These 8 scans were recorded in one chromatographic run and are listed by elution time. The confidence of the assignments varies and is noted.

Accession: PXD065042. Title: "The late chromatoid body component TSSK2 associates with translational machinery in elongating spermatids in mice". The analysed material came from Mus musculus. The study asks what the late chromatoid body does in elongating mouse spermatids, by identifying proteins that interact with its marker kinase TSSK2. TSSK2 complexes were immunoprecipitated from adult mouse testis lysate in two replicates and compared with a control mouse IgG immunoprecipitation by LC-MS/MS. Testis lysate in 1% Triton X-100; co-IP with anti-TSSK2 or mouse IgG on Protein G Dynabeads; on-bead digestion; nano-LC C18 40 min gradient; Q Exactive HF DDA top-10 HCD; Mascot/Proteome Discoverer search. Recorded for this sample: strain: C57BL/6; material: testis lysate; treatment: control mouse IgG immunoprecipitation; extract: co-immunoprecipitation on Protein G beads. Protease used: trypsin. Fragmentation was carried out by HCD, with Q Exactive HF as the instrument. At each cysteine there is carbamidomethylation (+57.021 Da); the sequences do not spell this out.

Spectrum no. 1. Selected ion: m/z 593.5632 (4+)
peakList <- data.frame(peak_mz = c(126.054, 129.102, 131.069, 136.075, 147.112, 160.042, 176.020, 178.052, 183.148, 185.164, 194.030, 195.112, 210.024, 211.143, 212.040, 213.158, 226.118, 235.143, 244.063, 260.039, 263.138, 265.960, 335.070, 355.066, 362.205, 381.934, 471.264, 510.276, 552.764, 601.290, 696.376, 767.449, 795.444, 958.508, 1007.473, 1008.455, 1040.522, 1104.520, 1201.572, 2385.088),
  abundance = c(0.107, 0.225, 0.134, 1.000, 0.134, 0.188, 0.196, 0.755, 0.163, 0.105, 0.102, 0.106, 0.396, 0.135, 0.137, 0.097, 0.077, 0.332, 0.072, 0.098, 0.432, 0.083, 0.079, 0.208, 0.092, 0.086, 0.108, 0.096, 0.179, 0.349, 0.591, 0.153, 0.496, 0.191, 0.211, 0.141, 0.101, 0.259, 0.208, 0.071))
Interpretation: GSVRAPQVYVLPPPEEEM[+15.9949]TKK
Estimated confidence: probable
Assignments: {"y1": 147.112, "y8": 1007.473, "y9": 1104.520, "y9 2+": 552.764, "y10": 1201.572, "y10 2+": 601.290, "b5": 471.264, "b7": 696.376, "b8": 795.444, "b9": 958.508, "y1-H2O": 129.102, "y9-CH4SO": 1040.522, "b3-H2O": 226.118, "a8": 767.449, "int. LP-CO": 183.148, "int. VL-CO": 185.164, "int. PP": 195.112, "int. LP": 211.143, "int. VL": 213.158, "int. VY-CO": 235.143, "int. VY": 263.138, "int. VYV": 362.205, "imm. Y": 136.075}

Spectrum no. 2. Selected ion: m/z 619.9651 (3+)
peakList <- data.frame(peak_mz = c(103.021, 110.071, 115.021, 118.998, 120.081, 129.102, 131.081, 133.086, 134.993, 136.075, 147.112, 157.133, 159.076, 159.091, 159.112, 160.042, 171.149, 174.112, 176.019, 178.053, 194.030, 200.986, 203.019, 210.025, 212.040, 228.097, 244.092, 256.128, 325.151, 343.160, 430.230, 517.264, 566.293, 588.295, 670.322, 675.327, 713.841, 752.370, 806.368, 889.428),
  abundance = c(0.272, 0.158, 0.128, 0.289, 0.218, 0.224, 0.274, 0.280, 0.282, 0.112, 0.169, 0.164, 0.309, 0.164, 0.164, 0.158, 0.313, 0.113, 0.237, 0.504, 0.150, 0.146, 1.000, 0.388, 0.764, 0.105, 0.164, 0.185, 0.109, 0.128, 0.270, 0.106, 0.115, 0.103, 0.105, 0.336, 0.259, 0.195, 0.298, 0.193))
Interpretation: ASSSVSSSYLHWYQQK
Estimated confidence: probable
Assignments: {"y1": 147.112, "y4": 566.293, "y5": 752.370, "y6": 889.428, "y10 2+": 670.322, "y11 2+": 713.841, "b2": 159.076, "y1-H2O": 129.102, "b3-H2O": 228.097, "a2": 131.081, "imm. H": 110.071, "imm. Y": 136.075, "imm. W": 159.091}

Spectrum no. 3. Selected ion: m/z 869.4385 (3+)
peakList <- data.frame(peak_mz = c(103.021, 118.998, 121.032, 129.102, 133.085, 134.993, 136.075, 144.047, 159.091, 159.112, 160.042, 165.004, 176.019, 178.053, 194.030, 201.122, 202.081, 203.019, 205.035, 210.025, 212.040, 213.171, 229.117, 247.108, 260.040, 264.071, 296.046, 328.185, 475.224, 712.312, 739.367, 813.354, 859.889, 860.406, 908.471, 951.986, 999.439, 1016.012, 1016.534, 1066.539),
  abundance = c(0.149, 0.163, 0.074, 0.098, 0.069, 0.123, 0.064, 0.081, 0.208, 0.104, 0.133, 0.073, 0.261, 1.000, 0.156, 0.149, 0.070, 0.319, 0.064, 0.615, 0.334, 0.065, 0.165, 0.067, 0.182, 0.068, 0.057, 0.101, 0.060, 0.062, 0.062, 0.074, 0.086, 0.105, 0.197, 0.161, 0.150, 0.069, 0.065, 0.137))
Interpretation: DIVM[+15.9949]TQSPATLSVTPGDRVSLSCR
Estimated confidence: probable
Assignments: {"y17 2+": 908.471, "y18 2+": 951.986, "y19 2+": 1016.012, "y20 2+": 1066.539, "b2": 229.117, "b3": 328.185, "b4": 475.224, "a2": 201.122}

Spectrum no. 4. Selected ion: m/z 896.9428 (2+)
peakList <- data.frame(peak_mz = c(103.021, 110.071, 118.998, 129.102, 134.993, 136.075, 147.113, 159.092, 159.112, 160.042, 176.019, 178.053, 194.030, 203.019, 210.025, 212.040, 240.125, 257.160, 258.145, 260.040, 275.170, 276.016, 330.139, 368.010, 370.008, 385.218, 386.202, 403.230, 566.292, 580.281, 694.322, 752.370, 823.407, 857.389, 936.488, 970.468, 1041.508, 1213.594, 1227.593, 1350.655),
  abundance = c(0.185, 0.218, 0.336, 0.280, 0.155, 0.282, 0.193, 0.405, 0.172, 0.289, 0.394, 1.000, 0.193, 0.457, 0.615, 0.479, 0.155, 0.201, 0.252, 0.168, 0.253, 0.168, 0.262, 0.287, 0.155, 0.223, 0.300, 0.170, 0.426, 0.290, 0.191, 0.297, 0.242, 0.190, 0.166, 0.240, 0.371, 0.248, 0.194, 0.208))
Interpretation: ASGNIHNYLAWYQQK
Estimated confidence: secure
Assignments: {"y1": 147.113, "y2": 275.170, "y3": 403.230, "y4": 566.292, "y5": 752.370, "y6": 823.407, "y7": 936.488, "y9": 1213.594, "y10": 1350.655, "b4": 330.139, "b6": 580.281, "b7": 694.322, "b8": 857.389, "b9": 970.468, "b10": 1041.508, "b11": 1227.593, "y1-H2O": 129.102, "y2-H2O": 257.160, "y2-NH3": 258.145, "y3-H2O": 385.218, "y3-NH3": 386.202, "imm. H": 110.071, "imm. Y": 136.075, "imm. W": 159.092}

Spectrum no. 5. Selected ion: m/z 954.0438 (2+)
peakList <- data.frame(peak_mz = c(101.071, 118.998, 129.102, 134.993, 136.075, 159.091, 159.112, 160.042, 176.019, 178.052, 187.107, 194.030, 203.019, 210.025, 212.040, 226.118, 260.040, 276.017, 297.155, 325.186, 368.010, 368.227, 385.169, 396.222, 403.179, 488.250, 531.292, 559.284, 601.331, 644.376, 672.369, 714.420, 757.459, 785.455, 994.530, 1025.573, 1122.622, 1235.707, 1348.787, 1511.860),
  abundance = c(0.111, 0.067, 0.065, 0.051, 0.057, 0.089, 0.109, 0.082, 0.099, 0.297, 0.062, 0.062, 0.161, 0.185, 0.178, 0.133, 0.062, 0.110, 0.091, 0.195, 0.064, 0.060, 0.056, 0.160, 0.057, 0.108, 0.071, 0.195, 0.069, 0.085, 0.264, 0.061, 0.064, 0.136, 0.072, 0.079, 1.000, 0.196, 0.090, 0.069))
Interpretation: APQVYILPPPAEQLSRK
Estimated confidence: probable
Assignments: {"y9": 1025.573, "y10": 1122.622, "y11": 1235.707, "y12": 1348.787, "y13": 1511.860, "b3": 297.155, "b4": 396.222, "b5": 559.284, "b6": 672.369, "b7": 785.455, "y1-H2O": 129.102, "a4": 368.227, "a5": 531.292, "a6": 644.376, "a7": 757.459, "int. PQ": 226.118, "int. PQV": 325.186, "int. PQVY": 488.250, "int. PQVYI": 601.331, "int. PQVYIL": 714.420, "imm. Q": 101.071, "imm. Y": 136.075}

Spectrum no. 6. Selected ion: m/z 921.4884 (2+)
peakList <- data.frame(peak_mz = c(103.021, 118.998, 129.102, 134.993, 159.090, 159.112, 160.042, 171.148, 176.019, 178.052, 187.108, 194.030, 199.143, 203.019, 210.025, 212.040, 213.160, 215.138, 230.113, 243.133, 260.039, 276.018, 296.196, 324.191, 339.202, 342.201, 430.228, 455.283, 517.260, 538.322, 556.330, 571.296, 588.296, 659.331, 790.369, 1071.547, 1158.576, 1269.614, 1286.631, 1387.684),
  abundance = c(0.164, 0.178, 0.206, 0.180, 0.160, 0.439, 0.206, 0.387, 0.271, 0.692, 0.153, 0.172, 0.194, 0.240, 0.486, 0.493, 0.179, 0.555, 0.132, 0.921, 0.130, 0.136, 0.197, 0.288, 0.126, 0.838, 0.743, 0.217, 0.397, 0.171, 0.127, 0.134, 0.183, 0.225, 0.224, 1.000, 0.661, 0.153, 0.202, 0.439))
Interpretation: EIVLTQSPALMAASPGEK
Estimated confidence: secure
Assignments: {"y4": 430.228, "y5": 517.260, "y6": 588.296, "y7": 659.331, "y8": 790.369, "y11": 1071.547, "y12": 1158.576, "y13": 1286.631, "y14": 1387.684, "b2": 243.133, "b3": 342.201, "b4": 455.283, "b5": 556.330, "y1-H2O": 129.102, "y13-NH3": 1269.614, "b3-H2O": 324.191, "b5-H2O": 538.322, "a2": 215.138, "int. IV": 213.160, "int. TQ": 230.113}

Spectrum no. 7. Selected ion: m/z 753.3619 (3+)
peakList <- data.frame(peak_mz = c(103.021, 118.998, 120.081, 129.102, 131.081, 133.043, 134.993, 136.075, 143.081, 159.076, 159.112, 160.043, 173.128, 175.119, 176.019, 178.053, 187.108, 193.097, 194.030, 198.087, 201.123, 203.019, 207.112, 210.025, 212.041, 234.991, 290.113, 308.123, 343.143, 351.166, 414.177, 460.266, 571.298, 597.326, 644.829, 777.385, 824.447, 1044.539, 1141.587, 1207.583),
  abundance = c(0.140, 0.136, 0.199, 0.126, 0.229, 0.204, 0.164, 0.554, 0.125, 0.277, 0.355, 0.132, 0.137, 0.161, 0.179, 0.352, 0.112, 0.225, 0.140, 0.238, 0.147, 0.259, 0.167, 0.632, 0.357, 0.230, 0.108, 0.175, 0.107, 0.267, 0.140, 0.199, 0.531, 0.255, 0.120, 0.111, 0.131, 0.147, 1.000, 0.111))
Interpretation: LSCTASGFNIKDTYMHWVK
Estimated confidence: uncertain
Assignments: {"y9": 1207.583, "b2": 201.123, "y1-H2O": 129.102, "b3-H2O": 343.143, "a2": 173.128, "imm. F": 120.081, "imm. C(cam)": 133.043, "imm. Y": 136.075}

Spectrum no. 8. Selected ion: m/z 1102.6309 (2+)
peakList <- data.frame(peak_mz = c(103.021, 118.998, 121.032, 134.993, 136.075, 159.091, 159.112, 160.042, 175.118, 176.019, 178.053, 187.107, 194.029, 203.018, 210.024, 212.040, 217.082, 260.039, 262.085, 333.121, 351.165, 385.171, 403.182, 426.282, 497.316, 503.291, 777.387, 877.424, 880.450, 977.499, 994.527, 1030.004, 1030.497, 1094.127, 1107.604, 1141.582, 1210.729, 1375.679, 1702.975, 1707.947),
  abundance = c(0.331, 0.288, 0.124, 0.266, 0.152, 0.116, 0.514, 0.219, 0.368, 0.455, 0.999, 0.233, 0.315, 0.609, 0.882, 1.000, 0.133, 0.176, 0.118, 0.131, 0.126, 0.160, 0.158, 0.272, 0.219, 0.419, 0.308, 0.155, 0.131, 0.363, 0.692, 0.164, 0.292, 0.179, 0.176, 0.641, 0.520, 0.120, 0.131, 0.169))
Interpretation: GLVRAPQVYILPPPAEQLSR
Estimated confidence: probable
Assignments: {"y1": 175.118, "y4": 503.291, "y9": 994.527, "y10": 1107.604, "y15": 1707.947, "b4": 426.282, "b5": 497.316, "b11": 1210.729, "y8-NH3": 880.450, "y9-NH3": 977.499, "precursor-NH3 2+": 1094.127, "imm. Y": 136.075}